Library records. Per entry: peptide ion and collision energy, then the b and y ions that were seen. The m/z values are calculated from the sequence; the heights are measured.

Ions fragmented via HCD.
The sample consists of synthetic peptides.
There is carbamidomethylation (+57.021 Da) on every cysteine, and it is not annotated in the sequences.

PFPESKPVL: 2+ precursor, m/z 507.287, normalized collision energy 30
132.102 40 "y1"
245.128 500 "b2"
328.223 100 "y3"
385.226 679 "y7++"
456.318 20 "y4"
458.761 120 "y8++"
471.224 10 "b4"
543.350 110 "y5"
672.393 50 "y6"
686.351 10 "b6"
769.445 999 "y7"

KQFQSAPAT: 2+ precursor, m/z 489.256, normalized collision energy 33
120.066 579 "y1"
191.103 120 "y2"
257.161 40 "b2"
288.155 809 "y3"
310.164 70 "b5++"
404.229 60 "b3"
532.288 250 "b4"
619.320 200 "b5"
690.357 999 "b6"
858.447 120 "b8"

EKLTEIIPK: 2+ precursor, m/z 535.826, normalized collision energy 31
147.113 310 "y1"
244.166 999 "y2"
258.145 70 "b2"
357.250 100 "y3"
371.229 150 "b3"
470.334 50 "y4"
471.305 130 "y8++"
472.277 10 "b4"
599.376 80 "y5"
601.319 30 "b5"
700.424 270 "y6"
714.403 60 "b6"
813.508 320 "y7"
827.487 90 "b7"

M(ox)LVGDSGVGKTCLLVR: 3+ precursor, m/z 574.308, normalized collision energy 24
261.127 208 "b2"
360.195 208 "b3"
473.779 42 "y8++"
551.824 62 "y10++"
595.340 146 "y11++"
652.853 62 "y12++"
681.364 895 "y13++"
730.898 999 "y14++"
761.434 42 "y6"
787.440 104 "y15++"
946.550 21 "y8"

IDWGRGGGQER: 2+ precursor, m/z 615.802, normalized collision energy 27
175.119 50 "y1"
501.747 999 "y9++"
603.284 30 "y6"
628.320 10 "b5"
799.385 30 "b8"
1056.486 40 "b10"

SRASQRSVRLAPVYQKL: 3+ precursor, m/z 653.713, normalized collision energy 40
132.102 540 "y1"
244.140 297 "b2"
260.197 999 "y2"
343.688 270 "b6++"
571.331 270 "b10++"
606.850 243 "b11++"
655.376 513 "b12++"
704.910 918 "b13++"
786.442 918 "b14++"
850.471 648 "b15++"

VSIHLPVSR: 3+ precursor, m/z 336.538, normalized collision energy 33
175.119 130 "y1"
187.108 20 "b2"
229.640 40 "y4++"
262.151 80 "y2"
354.711 90 "y6++"
361.219 90 "y3"
437.251 30 "b4"
458.272 999 "y4"
571.356 340 "y5"
708.415 140 "y6"

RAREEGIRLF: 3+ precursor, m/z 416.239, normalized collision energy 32
166.086 812 "y1"
192.627 312 "b3++"
228.146 187 "b2"
257.148 125 "b4++"
279.170 187 "y2"
321.670 375 "b5++"
350.180 437 "b6++"
406.722 500 "b7++"
435.271 375 "y3"
510.285 125 "y8++"
545.804 874 "y9++"
548.355 250 "y4"
605.377 999 "y5"
734.420 312 "y6"
863.462 187 "y7"

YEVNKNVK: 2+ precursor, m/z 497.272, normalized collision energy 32
147.113 390 "y1"
246.181 100 "y2"
293.113 929 "b2"
301.685 20 "y5++"
351.219 210 "y6++"
360.224 210 "y3"
392.182 50 "b3"
415.740 220 "y7++"
602.362 400 "y5"
634.320 60 "b5"
701.430 999 "y6"
748.362 160 "b6"
830.473 300 "y7"
847.431 110 "b7"

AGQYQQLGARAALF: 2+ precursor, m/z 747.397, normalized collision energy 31
129.066 170 "b2"
166.086 130 "y1"
257.124 749 "b3"
279.170 220 "y2"
420.188 320 "b4"
537.278 130 "b10++"
548.246 130 "b5"
572.797 190 "b11++"
577.346 180 "y5"
608.315 150 "b12++"
648.383 150 "y6"
664.857 20 "b13++"
676.305 90 "b6"
683.367 10 "y12++"
705.404 999 "y7"
789.389 80 "b7"
818.488 609 "y8"
846.410 20 "b8"
917.448 20 "b9"
946.547 599 "y9"
1073.549 90 "b10"
1074.605 460 "y10"
1144.586 50 "b11"
1215.623 200 "b12"
1237.669 290 "y11"
1328.707 20 "b13"

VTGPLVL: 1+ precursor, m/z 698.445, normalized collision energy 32
231.170 130 "y2"
258.145 70 "b3"
355.198 100 "b4"
441.307 290 "y4"
468.282 999 "b5"
498.329 150 "y5"
567.350 450 "b6"
599.376 40 "y6"

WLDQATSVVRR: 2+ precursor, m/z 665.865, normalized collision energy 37
175.119 759 "y1"
300.171 140 "b2"
331.220 30 "y2"
394.741 80 "y7++"
415.198 140 "b3"
430.288 50 "y3"
458.770 999 "y8++"
516.283 180 "y9++"
572.825 180 "y10++"
578.809 30 "b10++"
616.389 80 "y5"
717.437 160 "y6"
788.474 110 "y7"
916.532 110 "y8"
1031.559 140 "y9"
1144.643 50 "y10"
1156.611 90 "b10"

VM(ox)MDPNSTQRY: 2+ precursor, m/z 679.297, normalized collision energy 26
247.111 500 "b2"
338.182 40 "y2"
378.152 90 "b3"
433.212 60 "y7++"
466.241 40 "y3"
493.179 270 "b4"
556.245 20 "y9++"
567.289 60 "y4"
588.760 60 "b10++"
629.763 160 "y10++"
654.321 70 "y5"
704.274 20 "b6"
768.363 30 "y6"
791.306 20 "b7"
865.416 999 "y7"
980.443 260 "y8"
1111.484 639 "y9"
1258.519 20 "y10"

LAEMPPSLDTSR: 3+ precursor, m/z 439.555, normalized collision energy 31
175.119 471 "y1"
185.128 867 "b2"
262.151 189 "y2"
314.171 999 "b3"
363.199 377 "y3"
388.201 151 "y7++"
436.727 754 "y8++"
445.212 452 "b4"
478.226 792 "y4"
542.264 396 "b5"
591.310 415 "y5"
678.342 396 "y6"
726.349 113 "b7"
775.394 320 "y7"
872.447 113 "y8"